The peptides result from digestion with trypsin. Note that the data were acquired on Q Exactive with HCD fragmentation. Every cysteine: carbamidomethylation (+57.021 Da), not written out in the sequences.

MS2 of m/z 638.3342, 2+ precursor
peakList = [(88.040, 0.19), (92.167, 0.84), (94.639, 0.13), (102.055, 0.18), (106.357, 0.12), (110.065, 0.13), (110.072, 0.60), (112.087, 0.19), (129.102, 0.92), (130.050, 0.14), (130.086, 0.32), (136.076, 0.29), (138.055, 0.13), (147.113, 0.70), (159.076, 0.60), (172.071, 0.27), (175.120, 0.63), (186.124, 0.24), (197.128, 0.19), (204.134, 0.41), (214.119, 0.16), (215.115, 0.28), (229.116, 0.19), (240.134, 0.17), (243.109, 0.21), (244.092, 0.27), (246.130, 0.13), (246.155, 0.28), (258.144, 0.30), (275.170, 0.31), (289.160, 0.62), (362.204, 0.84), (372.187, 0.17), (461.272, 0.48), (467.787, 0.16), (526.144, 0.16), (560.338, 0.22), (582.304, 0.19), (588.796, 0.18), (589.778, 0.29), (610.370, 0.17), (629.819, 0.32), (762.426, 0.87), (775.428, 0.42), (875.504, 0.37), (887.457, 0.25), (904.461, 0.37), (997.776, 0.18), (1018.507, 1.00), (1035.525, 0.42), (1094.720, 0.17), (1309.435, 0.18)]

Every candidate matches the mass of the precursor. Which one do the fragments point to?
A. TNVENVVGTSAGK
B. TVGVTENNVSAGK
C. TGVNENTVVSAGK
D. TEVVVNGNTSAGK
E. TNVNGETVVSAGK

TGVNENTVVSAGK, listed as C.

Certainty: firm, 99%
Labelled peaks: E immonium at 102.06, y1-H2O at 129.10, y1-NH3 at 130.09, y1 at 147.11, b2 at 159.08, y2-H2O at 186.12, y2 at 204.13, b3-H2O at 240.13, b3 at 258.14, y3 at 275.17, y4 at 362.20, b4 at 372.19, y5 at 461.27, y6 at 560.34, precursor-NH3 2+ at 629.82, y8 at 775.43, y9 at 904.46, y10 at 1018.51
Probable co-eluting peptide: GGGACLFNRPTK, 2+, precursor 639.33. Ions: b3 at 172.07, b4 at 243.11, y6 at 762.43, y7 at 875.50